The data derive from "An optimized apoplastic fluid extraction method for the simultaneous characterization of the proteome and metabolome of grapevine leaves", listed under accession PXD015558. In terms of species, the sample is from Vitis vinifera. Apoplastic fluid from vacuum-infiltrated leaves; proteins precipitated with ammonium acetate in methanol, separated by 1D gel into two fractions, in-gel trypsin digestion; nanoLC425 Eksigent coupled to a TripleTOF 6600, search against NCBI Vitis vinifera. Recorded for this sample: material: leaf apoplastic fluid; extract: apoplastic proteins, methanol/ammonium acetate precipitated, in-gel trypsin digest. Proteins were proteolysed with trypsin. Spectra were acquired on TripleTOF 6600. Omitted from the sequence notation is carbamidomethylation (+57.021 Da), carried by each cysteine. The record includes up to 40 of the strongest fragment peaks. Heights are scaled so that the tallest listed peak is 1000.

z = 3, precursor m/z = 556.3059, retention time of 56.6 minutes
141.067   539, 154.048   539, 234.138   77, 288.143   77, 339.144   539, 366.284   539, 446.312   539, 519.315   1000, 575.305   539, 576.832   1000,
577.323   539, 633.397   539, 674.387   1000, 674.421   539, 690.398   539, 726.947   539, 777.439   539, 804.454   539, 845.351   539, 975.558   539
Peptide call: ESANIDHLLVELVSK
Chance of being right: 0.99
Formula: C73H123N19O25; Explained intensity: 42%; Bonds covered: 7 of 14; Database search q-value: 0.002
Annotation:
- 234.138: y2 +SK
- 446.312: y4 +LV
- 674.421: y6 +VE
- 519.315: y9^2 +HLL
- 576.832: y10^2 +D
- 633.397: y11^2 +I
- 690.398: y12^2 +N
- 577.323: y10^2 iso1